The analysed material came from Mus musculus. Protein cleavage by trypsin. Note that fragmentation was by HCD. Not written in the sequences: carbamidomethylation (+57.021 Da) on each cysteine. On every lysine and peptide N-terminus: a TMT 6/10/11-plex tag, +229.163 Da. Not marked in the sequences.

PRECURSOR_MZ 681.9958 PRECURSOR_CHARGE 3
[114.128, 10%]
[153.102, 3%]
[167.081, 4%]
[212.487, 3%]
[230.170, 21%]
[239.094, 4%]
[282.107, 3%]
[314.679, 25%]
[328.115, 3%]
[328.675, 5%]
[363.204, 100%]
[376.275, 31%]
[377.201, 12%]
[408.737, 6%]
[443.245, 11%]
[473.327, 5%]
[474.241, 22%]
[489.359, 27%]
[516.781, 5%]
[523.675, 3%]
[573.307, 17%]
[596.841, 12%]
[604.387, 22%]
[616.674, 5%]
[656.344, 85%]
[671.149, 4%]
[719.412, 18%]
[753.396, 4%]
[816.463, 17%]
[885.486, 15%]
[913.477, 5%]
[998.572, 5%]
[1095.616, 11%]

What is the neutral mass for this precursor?
2042.966 Da, the result of (m/z minus 1.00728) times 3.

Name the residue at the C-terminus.
K, lysine.

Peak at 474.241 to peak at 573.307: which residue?
The difference is 99.066, which corresponds to valine (V), residue mass 99.068.

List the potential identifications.
EDVT[Phospho]PPLS[Phospho]PDDLK
Confidence: confident, 99%

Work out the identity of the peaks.
656.344: b(4)-H3PO4 | 376.275: y(1) | 489.359: y(2) | 604.387: y(3) | 474.241: b(2) | 230.170: cleaved tag | 719.412: y(4) | 816.463: y(5) | 573.307: b(3) | 885.486: y(6)-H3PO4 | 596.841: y(9)-H3PO4^2 | 443.245: y(6)-H3PO4^2 | 1095.616: y(8)-H3PO4 | 408.737: y(5)^2 | 998.572: y(7)-H3PO4 | 753.396: b(5)-H3PO4 | 328.115: int PDD

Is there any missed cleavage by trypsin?
Missed sites: 0.